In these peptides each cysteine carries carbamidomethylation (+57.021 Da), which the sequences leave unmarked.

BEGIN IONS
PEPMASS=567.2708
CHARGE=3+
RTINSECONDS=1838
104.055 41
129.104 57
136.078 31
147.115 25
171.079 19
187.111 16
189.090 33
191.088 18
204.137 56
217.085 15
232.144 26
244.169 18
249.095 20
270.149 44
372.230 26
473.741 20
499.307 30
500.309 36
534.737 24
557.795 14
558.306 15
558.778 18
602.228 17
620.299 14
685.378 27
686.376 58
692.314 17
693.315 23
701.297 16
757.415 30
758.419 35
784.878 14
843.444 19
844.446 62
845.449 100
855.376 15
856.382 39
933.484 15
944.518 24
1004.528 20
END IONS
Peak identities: 147.12 is y1, 372.23 is y3, 620.30 is y10++, 784.88 is y13++, 191.09 is a2, 104.06 is imm(M), 136.08 is imm(Y)
Potential peptides:
1. MSELADQM[Oxidation]DKYPQK	highly likely
PTMs: oxidation on M8
Monoisotopic mass: 1698.7593 Da
Mass error: +18.4 ppm
Intensity explained: 15%
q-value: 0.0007
From protein: Phosphoglucosamine mutase (glmM, A0A1D2JTH2)
Position in protein: 361-374
Organism: Brochothrix thermosphacta
Precursor neutral mass: 1698.791 Da

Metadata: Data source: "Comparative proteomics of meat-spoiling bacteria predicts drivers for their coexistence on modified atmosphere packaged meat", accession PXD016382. Sample details: material: bacterial cells; medium: meat simulation medium; time: exponential growth phase. The proteins underwent trypsin digestion. Note that the data were acquired on Q Exactive HF-X with HCD fragmentation.